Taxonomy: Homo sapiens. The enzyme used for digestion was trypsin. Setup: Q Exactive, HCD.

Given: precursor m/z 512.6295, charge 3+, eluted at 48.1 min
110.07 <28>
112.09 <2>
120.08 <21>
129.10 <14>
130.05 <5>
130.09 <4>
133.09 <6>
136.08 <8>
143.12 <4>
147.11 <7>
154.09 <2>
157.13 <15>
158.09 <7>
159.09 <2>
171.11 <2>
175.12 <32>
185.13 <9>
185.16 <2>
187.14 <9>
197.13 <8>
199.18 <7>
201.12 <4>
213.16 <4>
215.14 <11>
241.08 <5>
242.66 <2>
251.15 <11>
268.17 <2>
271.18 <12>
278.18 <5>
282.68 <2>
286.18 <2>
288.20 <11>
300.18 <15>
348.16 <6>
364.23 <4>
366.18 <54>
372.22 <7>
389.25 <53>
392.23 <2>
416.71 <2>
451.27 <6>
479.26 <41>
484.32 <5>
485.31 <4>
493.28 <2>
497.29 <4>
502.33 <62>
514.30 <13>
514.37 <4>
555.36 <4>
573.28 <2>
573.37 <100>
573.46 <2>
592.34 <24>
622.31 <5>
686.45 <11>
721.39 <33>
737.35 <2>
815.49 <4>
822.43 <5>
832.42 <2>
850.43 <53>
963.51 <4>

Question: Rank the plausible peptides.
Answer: DLHLLEEIALTLR
Confidence: 0.99

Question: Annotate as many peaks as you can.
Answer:
175.12: y(1) +R
288.20: y(2) +L
389.25: y(3) +T
502.33: y(4) +L
573.37: y(5) +A
686.45: y(6) +I
815.49: y(7) +E
366.18: b(3) +DLH
479.26: b(4) +L
592.34: b(5) +L
721.39: b(6) +E
850.43: b(7) +E
963.51: b(8) +I
158.09: y(1)-NH3
271.18: y(2)-NH3
372.22: y(3)-NH3
484.32: y(4)-H2O
485.31: y(4)-NH3
242.66: y(4)-H2O^2
555.36: y(5)-H2O
278.18: y(5)-H2O^2
348.16: b(3)-H2O
832.42: b(7)-H2O
416.71: b(7)-H2O^2
201.12: a(2)
451.27: a(4)
822.43: a(7)
157.13: internal IA-CO
185.13: internal IA
187.14: internal LT-CO
197.13: internal LT-H2O
215.14: internal LT
251.15: internal LH
268.17: internal ALT-H2O
286.18: internal ALT
364.23: internal LHL
493.28: internal HLLE
110.07: immonium H
112.09: immonium R-NH3

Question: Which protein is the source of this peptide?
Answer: Utrophin (UTRN, P46939), residues 1007 to 1019.

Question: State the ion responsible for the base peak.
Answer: The ion y(5) gives the peak at m/z 573.37; it corresponds to the last 5 residues (ALTLR), charge 1+.